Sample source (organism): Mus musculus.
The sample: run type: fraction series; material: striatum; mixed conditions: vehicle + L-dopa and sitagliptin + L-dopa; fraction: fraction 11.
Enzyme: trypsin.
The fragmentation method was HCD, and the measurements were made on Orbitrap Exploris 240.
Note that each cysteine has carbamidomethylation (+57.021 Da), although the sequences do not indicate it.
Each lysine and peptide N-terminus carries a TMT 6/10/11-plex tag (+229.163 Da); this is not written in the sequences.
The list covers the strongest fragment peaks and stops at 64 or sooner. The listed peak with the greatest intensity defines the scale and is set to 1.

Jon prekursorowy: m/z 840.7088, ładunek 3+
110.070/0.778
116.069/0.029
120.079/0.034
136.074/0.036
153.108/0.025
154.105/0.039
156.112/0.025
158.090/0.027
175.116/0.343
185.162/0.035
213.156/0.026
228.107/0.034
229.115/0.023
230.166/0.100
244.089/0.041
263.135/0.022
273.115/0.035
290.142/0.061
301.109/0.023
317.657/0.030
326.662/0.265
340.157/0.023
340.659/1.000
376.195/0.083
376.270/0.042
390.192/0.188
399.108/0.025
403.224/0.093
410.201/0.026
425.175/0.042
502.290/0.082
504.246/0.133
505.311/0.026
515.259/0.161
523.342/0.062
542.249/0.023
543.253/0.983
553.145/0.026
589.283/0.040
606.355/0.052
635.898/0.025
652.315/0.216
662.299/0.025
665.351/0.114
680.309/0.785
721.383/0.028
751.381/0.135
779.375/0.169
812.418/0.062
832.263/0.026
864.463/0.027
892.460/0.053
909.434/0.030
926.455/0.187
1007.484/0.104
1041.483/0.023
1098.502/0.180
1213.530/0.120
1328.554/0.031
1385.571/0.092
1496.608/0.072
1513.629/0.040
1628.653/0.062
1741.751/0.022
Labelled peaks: 376.270 is y1+ +K; 505.311 is y2+ +E; 892.460 is y5+ +EEE; 1007.484 is y6+ +D; 504.246 is y6++; 110.070 is imm. H
Call: EGGHSLPM(+15.99)SQEDDEEEEK (60%) or none of these (40%)
Measured neutral mass: 2519.105 Da